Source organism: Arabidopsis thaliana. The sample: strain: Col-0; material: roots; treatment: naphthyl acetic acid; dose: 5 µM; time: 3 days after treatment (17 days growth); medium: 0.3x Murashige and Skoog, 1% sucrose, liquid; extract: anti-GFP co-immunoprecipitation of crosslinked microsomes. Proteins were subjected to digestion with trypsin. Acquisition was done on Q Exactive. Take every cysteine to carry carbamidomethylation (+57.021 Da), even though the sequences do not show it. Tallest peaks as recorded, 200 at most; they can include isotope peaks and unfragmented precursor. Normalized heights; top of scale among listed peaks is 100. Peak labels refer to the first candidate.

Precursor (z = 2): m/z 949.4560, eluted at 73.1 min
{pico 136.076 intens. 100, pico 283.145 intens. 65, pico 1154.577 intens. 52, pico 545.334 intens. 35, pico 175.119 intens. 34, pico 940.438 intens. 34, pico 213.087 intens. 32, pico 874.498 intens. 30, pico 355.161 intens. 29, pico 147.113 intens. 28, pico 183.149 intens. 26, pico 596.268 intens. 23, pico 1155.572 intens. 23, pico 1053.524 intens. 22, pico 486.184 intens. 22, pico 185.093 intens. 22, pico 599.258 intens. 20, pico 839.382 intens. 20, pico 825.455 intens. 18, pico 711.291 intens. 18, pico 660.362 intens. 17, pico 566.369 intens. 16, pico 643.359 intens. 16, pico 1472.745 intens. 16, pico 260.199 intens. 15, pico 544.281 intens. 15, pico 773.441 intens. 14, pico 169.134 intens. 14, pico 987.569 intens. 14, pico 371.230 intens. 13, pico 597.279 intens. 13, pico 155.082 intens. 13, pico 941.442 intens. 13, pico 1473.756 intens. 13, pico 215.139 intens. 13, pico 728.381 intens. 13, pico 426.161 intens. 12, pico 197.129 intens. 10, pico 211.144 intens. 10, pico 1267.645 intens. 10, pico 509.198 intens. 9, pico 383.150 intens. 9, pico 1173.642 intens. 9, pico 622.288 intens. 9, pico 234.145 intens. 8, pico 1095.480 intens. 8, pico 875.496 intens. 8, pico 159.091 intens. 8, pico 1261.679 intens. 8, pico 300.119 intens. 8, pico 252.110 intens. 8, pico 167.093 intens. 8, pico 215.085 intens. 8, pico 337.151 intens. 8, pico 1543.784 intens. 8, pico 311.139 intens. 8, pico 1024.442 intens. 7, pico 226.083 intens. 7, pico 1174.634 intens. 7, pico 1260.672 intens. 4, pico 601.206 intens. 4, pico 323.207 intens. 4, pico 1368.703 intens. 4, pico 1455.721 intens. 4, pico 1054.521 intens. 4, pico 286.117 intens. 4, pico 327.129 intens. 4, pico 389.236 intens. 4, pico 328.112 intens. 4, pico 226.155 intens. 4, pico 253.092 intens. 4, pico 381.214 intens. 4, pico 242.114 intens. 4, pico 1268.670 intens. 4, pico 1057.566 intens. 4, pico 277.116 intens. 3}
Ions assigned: immonium Y = 136.076, y1 = 147.113, y2 = 260.199, a2 = 283.145, internal PDS = 300.119, b2 = 311.139, internal DPD = 328.112, y3-H2O = 371.230, y3 = 389.236, b3 = 426.161, internal PDSGE = 486.184, y5 = 545.334, y6 = 660.362, y7 = 773.441, y8 = 874.498, y8 M+1 = 875.496, precursor-H2O^2+ = 940.438, y9 = 987.569, b9 = 1024.442, y11 = 1173.642, y12 = 1260.672, y14-NH3 = 1455.721, y14 = 1472.745, y14 M+1 = 1473.756
Rank 1: FYDPDSGEITLDGVEIK - 0.99
Precursor error: -1.0 ppm; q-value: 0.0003; Observed mass: 1896.897 Da